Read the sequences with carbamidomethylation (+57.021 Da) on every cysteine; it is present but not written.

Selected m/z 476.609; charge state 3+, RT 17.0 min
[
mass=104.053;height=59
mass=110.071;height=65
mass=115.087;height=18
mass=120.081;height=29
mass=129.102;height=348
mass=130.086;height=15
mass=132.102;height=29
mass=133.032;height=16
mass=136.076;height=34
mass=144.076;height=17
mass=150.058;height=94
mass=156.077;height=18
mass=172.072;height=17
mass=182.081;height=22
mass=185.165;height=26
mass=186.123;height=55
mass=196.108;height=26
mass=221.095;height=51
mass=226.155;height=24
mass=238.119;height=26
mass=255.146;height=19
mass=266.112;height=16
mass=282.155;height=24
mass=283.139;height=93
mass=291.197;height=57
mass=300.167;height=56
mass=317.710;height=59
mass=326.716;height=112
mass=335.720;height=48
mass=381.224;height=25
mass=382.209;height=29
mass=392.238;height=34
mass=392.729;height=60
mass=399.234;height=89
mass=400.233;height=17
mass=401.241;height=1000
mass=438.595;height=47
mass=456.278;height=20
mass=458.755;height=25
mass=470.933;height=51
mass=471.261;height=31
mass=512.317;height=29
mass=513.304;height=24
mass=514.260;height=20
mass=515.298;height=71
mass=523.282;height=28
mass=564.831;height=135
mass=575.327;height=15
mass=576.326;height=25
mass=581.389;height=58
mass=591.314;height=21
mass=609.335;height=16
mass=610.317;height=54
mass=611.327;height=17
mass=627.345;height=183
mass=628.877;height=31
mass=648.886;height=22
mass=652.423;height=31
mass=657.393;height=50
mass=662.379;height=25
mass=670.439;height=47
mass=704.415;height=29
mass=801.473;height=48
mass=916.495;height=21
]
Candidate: NGKVIDPKRAKAM (99%)
Modifications: none
Elemental formula: C61H110N20O17S
Calculated mass: 1426.8079 Da
Bonds covered: 9 of 12
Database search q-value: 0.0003
Protein match: Heterogeneous nuclear ribonucleoprotein D0 (HNRNPD, Q14103)
Protein's organism: Homo sapiens
Termini: one end was not made by the enzyme
Annotation:
- 150.058: y1
- 221.095: y2
- 576.326: y5
- 801.473: y7
- 401.241: y7++
- 916.495: y8
- 458.755: y8++
- 515.298: y9++
- 564.831: y10++
- 628.877: y11++
- 657.393: y12++
- 438.595: y12+++
- 172.072: b2
- 300.167: b3
- 399.234: b4
- 512.317: b5
- 627.345: b6
- 392.729: y7-NH3++
- 282.155: b3-H2O
- 283.139: b3-NH3
- 381.224: b4-H2O
- 382.209: b4-NH3
- 609.335: b6-H2O
- 610.317: b6-NH3
- 144.076: a2
- 470.933: p-NH3+++
- 186.123: internal GK
- 226.155: internal PK
- 456.278: internal KVID
- 581.389: internal PKRAK
- 652.423: internal PKRAKA
- 104.053: M immonium

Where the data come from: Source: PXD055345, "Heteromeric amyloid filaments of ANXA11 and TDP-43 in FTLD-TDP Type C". The sample was obtained from Homo sapiens. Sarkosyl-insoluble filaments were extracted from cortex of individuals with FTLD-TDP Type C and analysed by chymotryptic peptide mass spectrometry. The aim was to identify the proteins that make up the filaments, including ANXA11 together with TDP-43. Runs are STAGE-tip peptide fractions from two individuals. Sample conditions: material: prefrontal cortex, sarkosyl-insoluble filament extract; clinical group: FTLD-TDP type C; extract: sarkosyl-insoluble, chymotrypsin digest; fraction: 3. Proteolysis: chymotrypsin. Setup: Q Exactive Plus, HCD.